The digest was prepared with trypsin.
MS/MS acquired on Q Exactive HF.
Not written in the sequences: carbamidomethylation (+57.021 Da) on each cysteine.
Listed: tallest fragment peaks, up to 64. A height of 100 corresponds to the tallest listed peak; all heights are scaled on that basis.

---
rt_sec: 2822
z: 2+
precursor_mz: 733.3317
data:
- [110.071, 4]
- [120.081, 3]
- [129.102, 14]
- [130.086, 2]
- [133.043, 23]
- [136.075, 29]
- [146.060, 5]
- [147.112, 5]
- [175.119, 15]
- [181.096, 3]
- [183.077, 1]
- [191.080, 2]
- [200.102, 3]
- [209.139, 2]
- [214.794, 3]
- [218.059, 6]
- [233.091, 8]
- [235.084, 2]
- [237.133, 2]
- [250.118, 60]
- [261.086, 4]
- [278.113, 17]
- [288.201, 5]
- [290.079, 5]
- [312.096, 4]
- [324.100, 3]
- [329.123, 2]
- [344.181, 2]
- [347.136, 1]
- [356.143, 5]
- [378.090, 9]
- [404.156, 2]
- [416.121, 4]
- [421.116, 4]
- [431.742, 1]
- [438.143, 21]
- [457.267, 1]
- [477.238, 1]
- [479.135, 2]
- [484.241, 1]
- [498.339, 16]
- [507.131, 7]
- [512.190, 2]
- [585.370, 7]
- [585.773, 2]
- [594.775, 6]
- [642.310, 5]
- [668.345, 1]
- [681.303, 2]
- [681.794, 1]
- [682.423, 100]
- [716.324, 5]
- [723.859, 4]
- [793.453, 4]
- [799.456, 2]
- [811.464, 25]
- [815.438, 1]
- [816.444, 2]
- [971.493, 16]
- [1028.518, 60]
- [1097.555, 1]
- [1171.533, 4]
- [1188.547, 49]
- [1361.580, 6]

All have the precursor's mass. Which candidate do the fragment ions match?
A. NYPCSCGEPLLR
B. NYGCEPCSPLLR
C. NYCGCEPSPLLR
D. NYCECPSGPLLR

C, sequence NYCGCEPSPLLR. How many b and y ions match? 6 for A, 8 for B, 12 for C and 8 for D.

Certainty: 0.99
What each peak is: y1 = 175.119 | y2 = 288.201 | y4 = 498.339 | y5 = 585.370 | y6 = 682.423 | y7 = 811.464 | y8 = 971.493 | y9 = 1028.518 | y10 = 1188.547 | y10++ = 594.775 | b2 = 278.113 | b3 = 438.143 | y7-H2O = 793.453 | y10-H2O++ = 585.773 | b2-NH3 = 261.086 | b3-NH3 = 421.116 | a2 = 250.118 | int CG = 218.059 | int CE = 290.079 | int YC = 324.100 | int CGC = 378.090 | int CGCE = 507.131 | Imm-C(cam) = 133.043 | Imm-Y = 136.075